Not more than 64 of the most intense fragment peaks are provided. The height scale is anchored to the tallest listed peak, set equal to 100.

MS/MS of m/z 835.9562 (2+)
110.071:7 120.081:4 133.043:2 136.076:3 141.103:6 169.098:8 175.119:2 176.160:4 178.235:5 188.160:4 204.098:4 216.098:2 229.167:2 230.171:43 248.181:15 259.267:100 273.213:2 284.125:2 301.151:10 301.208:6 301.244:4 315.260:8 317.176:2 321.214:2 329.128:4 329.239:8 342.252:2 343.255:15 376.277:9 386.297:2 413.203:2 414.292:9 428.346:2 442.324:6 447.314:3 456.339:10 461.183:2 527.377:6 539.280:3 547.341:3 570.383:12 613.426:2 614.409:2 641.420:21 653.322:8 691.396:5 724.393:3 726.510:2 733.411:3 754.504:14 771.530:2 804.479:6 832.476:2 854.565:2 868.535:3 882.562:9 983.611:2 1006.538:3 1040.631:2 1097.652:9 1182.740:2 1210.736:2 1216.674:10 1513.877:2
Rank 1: (+229.16)-VLQALQTGGLC(+57.02)PAN
Match confidence: almost certain, 99%
Next best: -
PTMs: a TMT 6/10/11-plex tag on the N-terminus and carbamidomethylation on C11
Molecular formula: C69[13C]4H124N19[15N]O22S
Precursor error: -2.7 ppm
Source protein: Putative peroxiredoxin YkuU (ykuU, O34564)
Organism: Bacillus subtilis
Cleavage: one end was not made by the enzyme
Residues whose order the peaks leave open: A13-N14
Interpreted peaks: y2 +AN 204.098; y3 +P 301.151; y4 +C(+57.02) 461.183; b1 +(+229.16)-V 329.239; b2 +L 442.324; b3 +Q 570.383; b4 +A 641.420; b5 +L 754.504; b6 +Q 882.562; b7 +T 983.611; b8 +G 1040.631; b9 +G 1097.652; b10 +L 1210.736; y3-NH3 284.125; a1 301.244; a4 613.426; a5 726.510; a6 854.565; a10 1182.740; internal-TGG 216.098; internal-C(+57.02)PA 329.128; imm(C(cam)) 133.043; whole tag 230.171

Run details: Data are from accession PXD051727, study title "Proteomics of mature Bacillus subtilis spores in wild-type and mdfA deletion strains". The sample was taken from Bacillus subtilis PY79. Conditions of this sample: strain: PY79; material: mature spores; extract: high pH reversed-phase peptide fraction; fraction: 6. The proteins underwent trypsin digestion. Data acquired on Orbitrap Fusion.